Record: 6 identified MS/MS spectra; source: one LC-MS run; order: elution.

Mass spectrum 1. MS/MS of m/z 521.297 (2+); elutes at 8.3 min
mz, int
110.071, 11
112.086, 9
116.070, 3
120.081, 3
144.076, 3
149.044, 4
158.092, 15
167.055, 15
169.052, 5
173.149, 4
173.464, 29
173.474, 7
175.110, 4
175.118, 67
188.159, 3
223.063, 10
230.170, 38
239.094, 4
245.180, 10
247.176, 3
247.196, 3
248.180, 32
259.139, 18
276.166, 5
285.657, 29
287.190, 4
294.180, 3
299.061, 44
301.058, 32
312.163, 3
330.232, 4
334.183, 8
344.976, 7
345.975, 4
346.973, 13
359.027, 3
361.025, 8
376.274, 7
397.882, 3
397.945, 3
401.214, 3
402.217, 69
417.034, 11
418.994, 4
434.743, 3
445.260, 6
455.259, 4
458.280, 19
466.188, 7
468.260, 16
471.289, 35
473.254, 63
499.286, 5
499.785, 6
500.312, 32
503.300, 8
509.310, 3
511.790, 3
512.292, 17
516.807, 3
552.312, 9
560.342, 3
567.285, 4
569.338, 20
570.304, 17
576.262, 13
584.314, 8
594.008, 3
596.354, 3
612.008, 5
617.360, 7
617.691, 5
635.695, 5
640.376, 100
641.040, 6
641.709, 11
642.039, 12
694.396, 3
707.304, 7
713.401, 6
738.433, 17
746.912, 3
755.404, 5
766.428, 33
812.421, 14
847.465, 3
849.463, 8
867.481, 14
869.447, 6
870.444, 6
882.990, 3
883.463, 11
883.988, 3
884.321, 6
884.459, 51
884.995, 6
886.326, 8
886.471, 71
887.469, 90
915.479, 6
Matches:
#1 [+229.1629]-GDAPPVTR: 99%
Backbone bonds with an ion: 6 of 7; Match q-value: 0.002; Termini: one end was not made by the enzyme; Residues the ladder does not order: P5-V6
Fragment assignments:
m/z 175.12: y1 +R
m/z 276.17: y2 +T
m/z 569.34: y5 +PPV
m/z 640.38: y6 +A
m/z 755.40: y7 +D
m/z 287.19: b1 +[+229.1629]-G
m/z 402.22: b2 +D
m/z 473.25: b3 +A
m/z 570.30: b4 +P
m/z 766.43: b6 +PV
m/z 867.48: b7 +T
m/z 158.09: y1-NH3
m/z 259.14: y2-NH3
m/z 455.26: y4-NH3
m/z 552.31: y5-NH3
m/z 849.46: b7-H2O
m/z 445.26: a3
m/z 738.43: a6
m/z 512.29: precursor-H2O²⁺
m/z 294.18: internal-PPV
m/z 112.09: imm. R-NH3
m/z 230.17: tag ion

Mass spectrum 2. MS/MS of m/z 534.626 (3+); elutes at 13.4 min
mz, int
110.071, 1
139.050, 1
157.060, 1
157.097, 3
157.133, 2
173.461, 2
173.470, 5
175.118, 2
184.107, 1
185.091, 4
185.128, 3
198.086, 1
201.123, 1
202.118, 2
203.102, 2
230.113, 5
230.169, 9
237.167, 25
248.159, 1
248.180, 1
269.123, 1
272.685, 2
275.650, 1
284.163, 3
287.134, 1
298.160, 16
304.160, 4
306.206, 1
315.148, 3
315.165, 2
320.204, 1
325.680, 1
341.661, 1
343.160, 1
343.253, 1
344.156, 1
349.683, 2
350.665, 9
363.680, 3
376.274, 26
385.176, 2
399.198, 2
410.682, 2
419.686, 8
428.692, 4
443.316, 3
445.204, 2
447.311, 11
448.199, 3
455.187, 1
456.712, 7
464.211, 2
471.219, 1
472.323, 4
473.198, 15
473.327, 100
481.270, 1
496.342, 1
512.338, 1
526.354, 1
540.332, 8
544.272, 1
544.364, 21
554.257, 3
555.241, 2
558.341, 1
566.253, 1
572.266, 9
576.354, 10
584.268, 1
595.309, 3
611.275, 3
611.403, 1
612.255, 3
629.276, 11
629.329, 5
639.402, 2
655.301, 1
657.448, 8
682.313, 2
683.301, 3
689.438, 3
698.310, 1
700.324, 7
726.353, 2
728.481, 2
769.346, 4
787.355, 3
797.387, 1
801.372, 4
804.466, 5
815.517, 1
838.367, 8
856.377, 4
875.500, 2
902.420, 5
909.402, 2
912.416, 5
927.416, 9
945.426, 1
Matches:
#1 [+229.1629]-HNNMADLEAK[+229.1629] picked at isotope +1: 90%
Backbone bonds with an ion: 8 of 9; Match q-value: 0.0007; Residues the ladder does not order: H1-N2
Fragment assignments:
m/z 376.27: y1 +K[+229.1629]
m/z 447.31: y2 +A
m/z 576.35: y3 +E
m/z 689.44: y4 +L
m/z 804.47: y5 +D
m/z 875.50: y6 +A
m/z 481.27: b2 +[+229.1629]-HN
m/z 595.31: b3 +N
m/z 298.16: b3²⁺
m/z 726.35: b4 +M
m/z 363.68: b4²⁺
m/z 797.39: b5 +A
m/z 399.20: b5²⁺
m/z 912.42: b6 +D
m/z 456.71: b6²⁺
m/z 558.34: y3-H2O
m/z 448.20: b6-NH3²⁺
m/z 110.07: imm. H
m/z 230.17: tag ion

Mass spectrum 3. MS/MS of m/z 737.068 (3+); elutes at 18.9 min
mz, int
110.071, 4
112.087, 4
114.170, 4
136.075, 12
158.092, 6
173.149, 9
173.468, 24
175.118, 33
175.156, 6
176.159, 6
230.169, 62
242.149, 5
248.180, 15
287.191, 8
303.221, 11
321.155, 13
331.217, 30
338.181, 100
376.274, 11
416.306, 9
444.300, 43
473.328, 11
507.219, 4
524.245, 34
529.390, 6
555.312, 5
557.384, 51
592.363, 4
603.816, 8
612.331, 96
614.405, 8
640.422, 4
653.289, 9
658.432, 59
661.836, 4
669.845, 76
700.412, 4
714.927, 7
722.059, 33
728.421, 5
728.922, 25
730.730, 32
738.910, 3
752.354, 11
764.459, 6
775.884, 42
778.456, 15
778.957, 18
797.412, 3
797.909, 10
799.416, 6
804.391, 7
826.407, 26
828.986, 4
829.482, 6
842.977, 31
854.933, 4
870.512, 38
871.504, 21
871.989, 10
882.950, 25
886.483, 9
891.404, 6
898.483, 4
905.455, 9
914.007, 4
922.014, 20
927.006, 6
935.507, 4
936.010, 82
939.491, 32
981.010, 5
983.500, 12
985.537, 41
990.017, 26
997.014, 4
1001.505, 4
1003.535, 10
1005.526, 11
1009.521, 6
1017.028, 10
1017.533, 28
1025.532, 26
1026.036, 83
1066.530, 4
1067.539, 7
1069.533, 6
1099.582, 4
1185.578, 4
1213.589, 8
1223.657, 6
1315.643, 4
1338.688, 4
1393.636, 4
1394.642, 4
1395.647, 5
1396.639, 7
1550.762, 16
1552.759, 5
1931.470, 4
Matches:
#1 [+229.1629]-TLLTPDDNK[+229.1629]VEGEYR picked at isotope +1: 99%
Backbone bonds with an ion: 12 of 14; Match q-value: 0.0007; Residues the ladder does not order: P5-D6, G12-E13
Fragment assignments:
m/z 175.12: y1 +R
m/z 338.18: y2 +Y
m/z 524.25: y4 +GE
m/z 653.29: y5 +E
m/z 752.35: y6 +V
m/z 555.31: y7²⁺ +K[+229.1629]
m/z 1223.66: y8 +N
m/z 612.33: y8²⁺
m/z 1338.69: y9 +D
m/z 669.85: y9²⁺
m/z 1550.76: y11 +PD
m/z 775.88: y11²⁺
m/z 826.41: y12²⁺ +T
m/z 882.95: y13²⁺ +L
m/z 939.49: y14²⁺ +L
m/z 331.22: b1 +[+229.1629]-T
m/z 444.30: b2 +L
m/z 557.38: b3 +L
m/z 658.43: b4 +T
m/z 870.51: b6 +PD
m/z 985.54: b7 +D
m/z 1099.58: b8 +N
m/z 728.92: b9²⁺ +K[+229.1629]
m/z 778.46: b10²⁺ +V
m/z 842.98: b11²⁺ +E
m/z 936.01: b13²⁺ +GE
m/z 1017.53: b14²⁺ +Y
m/z 158.09: y1-NH3
m/z 321.16: y2-NH3
m/z 507.22: y4-NH3
m/z 603.82: y8-NH3²⁺
m/z 640.42: b4-H2O
m/z 927.01: b13-H2O²⁺
m/z 303.22: a1
m/z 416.31: a2
m/z 529.39: a3
m/z 730.73: precursor-H2O³⁺
m/z 700.41: internal-NK[+229.1629]VE
m/z 799.42: internal-PDDNK[+229.1629]
m/z 898.48: internal-PDDNK[+229.1629]V
m/z 112.09: imm. R-NH3
m/z 136.08: imm. Y
m/z 230.17: tag ion
m/z 778.96: b10²⁺ M+1

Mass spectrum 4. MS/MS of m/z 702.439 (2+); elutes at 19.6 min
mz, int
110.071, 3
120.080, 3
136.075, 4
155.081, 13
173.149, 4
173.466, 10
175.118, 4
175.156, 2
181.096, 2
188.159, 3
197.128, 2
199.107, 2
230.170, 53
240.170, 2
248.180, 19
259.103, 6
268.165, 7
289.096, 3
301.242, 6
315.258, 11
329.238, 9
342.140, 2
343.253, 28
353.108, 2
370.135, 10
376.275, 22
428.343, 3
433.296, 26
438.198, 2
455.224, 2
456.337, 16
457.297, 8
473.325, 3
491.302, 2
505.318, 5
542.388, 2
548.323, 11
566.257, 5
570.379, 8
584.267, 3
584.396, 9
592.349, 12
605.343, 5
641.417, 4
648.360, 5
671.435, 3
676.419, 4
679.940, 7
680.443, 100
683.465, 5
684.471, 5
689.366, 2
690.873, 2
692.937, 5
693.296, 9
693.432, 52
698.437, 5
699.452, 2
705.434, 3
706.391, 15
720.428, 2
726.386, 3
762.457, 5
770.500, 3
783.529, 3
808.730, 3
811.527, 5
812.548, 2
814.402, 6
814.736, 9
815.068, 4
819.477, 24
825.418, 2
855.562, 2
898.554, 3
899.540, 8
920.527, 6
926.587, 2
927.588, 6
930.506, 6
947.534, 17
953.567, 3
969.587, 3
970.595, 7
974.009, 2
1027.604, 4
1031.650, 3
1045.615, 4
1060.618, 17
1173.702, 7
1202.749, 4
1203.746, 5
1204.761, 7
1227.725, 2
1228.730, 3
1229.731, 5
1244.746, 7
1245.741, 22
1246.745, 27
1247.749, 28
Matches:
#1 [+229.1629]-LIQGGISEK[+229.1629] picked at isotope +1: 99%
Backbone bonds with an ion: 8 of 8; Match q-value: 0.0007; Residues the ladder does not order: none
Fragment assignments:
m/z 376.28: y1 +K[+229.1629]
m/z 505.32: y2 +E
m/z 592.35: y3 +S
m/z 705.43: y4 +I
m/z 762.46: y5 +G
m/z 819.48: y6 +G
m/z 947.53: y7 +Q
m/z 1060.62: y8 +I
m/z 343.25: b1 +[+229.1629]-L
m/z 456.34: b2 +I
m/z 584.40: b3 +Q
m/z 641.42: b4 +G
m/z 698.44: b5 +G
m/z 811.53: b6 +I
m/z 898.55: b7 +S
m/z 1027.60: b8 +E
m/z 930.51: y7-NH3
m/z 315.26: a1
m/z 428.34: a2
m/z 783.53: a6
m/z 692.94: precursor-H2O²⁺
m/z 230.17: tag ion

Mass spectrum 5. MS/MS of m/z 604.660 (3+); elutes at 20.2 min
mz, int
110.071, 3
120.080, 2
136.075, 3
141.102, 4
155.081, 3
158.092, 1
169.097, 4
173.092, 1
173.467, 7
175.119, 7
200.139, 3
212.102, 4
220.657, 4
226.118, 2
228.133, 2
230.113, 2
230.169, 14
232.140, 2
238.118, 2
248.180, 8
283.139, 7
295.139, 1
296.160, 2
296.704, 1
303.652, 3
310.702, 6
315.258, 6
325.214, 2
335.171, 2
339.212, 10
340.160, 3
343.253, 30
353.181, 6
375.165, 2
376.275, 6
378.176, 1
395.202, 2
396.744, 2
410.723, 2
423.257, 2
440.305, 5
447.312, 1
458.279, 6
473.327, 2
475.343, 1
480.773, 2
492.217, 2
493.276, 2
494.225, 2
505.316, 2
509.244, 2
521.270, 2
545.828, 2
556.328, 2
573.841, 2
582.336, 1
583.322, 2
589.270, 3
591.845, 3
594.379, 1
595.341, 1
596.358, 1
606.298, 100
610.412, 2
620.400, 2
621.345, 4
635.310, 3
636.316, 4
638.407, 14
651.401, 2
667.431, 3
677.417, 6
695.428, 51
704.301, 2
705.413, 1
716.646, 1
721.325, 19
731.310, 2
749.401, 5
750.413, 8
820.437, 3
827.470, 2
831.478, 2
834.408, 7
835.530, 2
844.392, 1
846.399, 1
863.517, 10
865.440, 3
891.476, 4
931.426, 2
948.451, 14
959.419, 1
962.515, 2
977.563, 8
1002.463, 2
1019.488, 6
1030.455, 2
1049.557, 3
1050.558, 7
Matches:
#1 [+229.1629]-LPPTGPANIDPNYGR picked at isotope +1: 99%
Backbone bonds with an ion: 13 of 14; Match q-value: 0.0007; Residues the ladder does not order: P3-T4
Fragment assignments:
m/z 175.12: y1 +R
m/z 232.14: y2 +G
m/z 395.20: y3 +Y
m/z 509.24: y4 +N
m/z 606.30: y5 +P
m/z 303.65: y5²⁺
m/z 721.33: y6 +D
m/z 834.41: y7 +I
m/z 948.45: y8 +N
m/z 1019.49: y9 +A
m/z 343.25: b1 +[+229.1629]-L
m/z 440.31: b2 +P
m/z 638.41: b4 +PT
m/z 695.43: b5 +G
m/z 863.52: b7 +PA
m/z 977.56: b8 +N
m/z 158.09: y1-NH3
m/z 378.18: y3-NH3
m/z 492.22: y4-NH3
m/z 589.27: y5-NH3
m/z 295.14: y5-NH3²⁺
m/z 704.30: y6-NH3
m/z 931.43: y8-NH3
m/z 1002.46: y9-NH3
m/z 620.40: b4-H2O
m/z 677.42: b5-H2O
m/z 315.26: a1
m/z 610.41: a4
m/z 667.43: a5
m/z 141.10: internal-PA-CO
m/z 155.08: internal-GP
m/z 169.10: internal-PA
m/z 200.14: internal-NI-CO
m/z 212.10: internal-PN
m/z 226.12: internal-GPA
m/z 228.13: internal-NI
m/z 283.14: internal-PAN
m/z 296.16: internal-PPT
m/z 340.16: internal-GPAN
m/z 353.18: internal-PPTG
m/z 375.17: internal-PNY
m/z 521.27: internal-PPTGPA
m/z 136.08: imm. Y
m/z 230.17: tag ion

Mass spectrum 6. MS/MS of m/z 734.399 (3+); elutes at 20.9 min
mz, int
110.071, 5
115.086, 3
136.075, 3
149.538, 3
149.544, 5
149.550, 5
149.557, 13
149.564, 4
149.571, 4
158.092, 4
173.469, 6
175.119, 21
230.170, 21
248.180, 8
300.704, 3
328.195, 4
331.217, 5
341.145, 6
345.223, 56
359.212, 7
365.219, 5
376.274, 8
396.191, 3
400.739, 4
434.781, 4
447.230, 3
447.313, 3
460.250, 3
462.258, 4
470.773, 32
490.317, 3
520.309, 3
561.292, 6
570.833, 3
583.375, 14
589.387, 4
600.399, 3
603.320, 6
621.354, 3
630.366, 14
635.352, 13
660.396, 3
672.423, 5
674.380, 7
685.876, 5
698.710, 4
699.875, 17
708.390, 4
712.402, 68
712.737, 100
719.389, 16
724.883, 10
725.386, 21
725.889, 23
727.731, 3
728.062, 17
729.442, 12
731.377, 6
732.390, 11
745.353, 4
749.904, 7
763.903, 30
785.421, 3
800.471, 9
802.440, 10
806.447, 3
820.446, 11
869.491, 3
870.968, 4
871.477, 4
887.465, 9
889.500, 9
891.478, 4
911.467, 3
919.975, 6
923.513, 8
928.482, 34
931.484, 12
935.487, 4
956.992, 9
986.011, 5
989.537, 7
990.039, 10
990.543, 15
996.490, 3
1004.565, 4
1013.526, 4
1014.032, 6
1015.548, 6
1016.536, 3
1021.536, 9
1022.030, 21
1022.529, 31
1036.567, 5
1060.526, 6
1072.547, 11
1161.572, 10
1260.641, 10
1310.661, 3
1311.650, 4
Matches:
#1 [+229.1629]-TIRPQDVTEEQLTDGLR picked at isotope +1: 99%
Backbone bonds with an ion: 13 of 16; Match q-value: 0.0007; Residues the ladder does not order: I2-R3, P4-D6
Fragment assignments:
m/z 175.12: y1 +R
m/z 345.22: y3 +GL
m/z 460.25: y4 +D
m/z 561.29: y5 +T
m/z 674.38: y6 +L
m/z 802.44: y7 +Q
m/z 931.48: y8 +E
m/z 1060.53: y9 +E
m/z 1161.57: y10 +T
m/z 1260.64: y11 +V
m/z 935.49: y16²⁺
m/z 331.22: b1 +[+229.1629]-T
m/z 600.40: b3 +IR
m/z 300.70: b3²⁺
m/z 470.77: b6²⁺ +PQD
m/z 520.31: b7²⁺ +V
m/z 570.83: b8²⁺ +T
m/z 635.35: b9²⁺ +E
m/z 699.88: b10²⁺ +E
m/z 763.90: b11²⁺ +Q
m/z 820.45: b12²⁺ +L
m/z 870.97: b13²⁺ +T
m/z 928.48: b14²⁺ +D
m/z 956.99: b15²⁺ +G
m/z 1013.53: b16²⁺ +L
m/z 158.09: y1-NH3
m/z 328.20: y3-NH3
m/z 785.42: y7-NH3
m/z 583.38: b3-NH3
m/z 923.51: b6-NH3
m/z 462.26: b6-NH3²⁺
m/z 919.98: b14-NH3²⁺
m/z 728.06: precursor-H2O³⁺
m/z 341.15: internal-PQD
m/z 230.17: tag ion
m/z 871.48: b13²⁺ M+1
m/z 1014.03: b16²⁺ M+1

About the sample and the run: Derived from Thermochaetoides thermophila. Mycelium ground in liquid nitrogen, phenol extraction, trypsin digestion, TMT-10plex labelling, high-pH reversed-phase fractionation; HILIC glycopeptide enrichment with PNGase F deglycosylation; nanoLC-MS/MS data-dependent acquisition on Orbitrap. Conditions of this sample: strain: CGMCC 3.17990; material: mycelium; medium: CCM medium; time: 3 days growth; temperature: 30, 50 and 55 °C mixed in one TMT set; fraction: 10. Proteins were subjected to digestion with trypsin. Instrument and fragmentation method: Q Exactive Plus, HCD.